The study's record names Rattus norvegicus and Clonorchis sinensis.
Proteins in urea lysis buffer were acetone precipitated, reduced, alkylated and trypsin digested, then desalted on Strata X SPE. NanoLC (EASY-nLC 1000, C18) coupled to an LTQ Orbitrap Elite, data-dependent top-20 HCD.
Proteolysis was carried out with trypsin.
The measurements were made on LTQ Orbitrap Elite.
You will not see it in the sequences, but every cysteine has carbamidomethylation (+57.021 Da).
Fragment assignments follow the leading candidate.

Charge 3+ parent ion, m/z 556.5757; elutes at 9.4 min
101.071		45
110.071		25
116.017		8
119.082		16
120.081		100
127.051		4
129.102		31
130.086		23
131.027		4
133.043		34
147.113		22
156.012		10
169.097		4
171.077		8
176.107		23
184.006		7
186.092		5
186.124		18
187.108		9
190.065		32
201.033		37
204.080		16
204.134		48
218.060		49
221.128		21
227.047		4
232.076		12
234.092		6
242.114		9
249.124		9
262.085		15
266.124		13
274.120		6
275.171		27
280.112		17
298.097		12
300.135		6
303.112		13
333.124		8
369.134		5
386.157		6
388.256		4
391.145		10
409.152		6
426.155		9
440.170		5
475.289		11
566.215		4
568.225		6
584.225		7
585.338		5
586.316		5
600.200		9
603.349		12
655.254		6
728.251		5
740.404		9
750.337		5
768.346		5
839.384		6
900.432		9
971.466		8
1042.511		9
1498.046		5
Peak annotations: 101.071: Imm-Q, 110.071: Imm-H, 120.081: Imm-F, 129.102: y1-H2O, 130.086: y1-NH3, 133.043: Imm-C(cam), 147.113: y1, 186.124: y2-H2O, 187.108: y2-NH3, 190.065: a2, 204.080: internal CA-CO, 204.134: y2, 218.060: b2, 221.128: internal FT-CO, 232.076: internal CA, 234.092: internal TC-CO, 249.124: internal FT, 262.085: internal TC, 266.124: internal HQ, 275.171: y3, 298.097: internal CH, 303.112: internal CAA, 333.124: internal TCA, 369.134: internal ACH, 388.256: y4, 391.145: internal CFT-H2O, 409.152: internal CFT, 426.155: internal CHQ, 440.170: internal AACH, 475.289: y5, 585.338: y6-H2O, 586.316: y6-NH3, 603.349: y6, 740.404: y7, 900.432: y8, 971.466: y9, 1042.511: y10
Plausible peptides:
1. GCFTCAACHQSLAGK 0.99
Theoretical neutral mass: 1666.7014 Da | Precursor error: +2.3 ppm | Backbone bonds with an ion: 11 of 14 | Precursor neutral mass: 1666.705 Da | Order taken from the database: G1-C2, F3-C5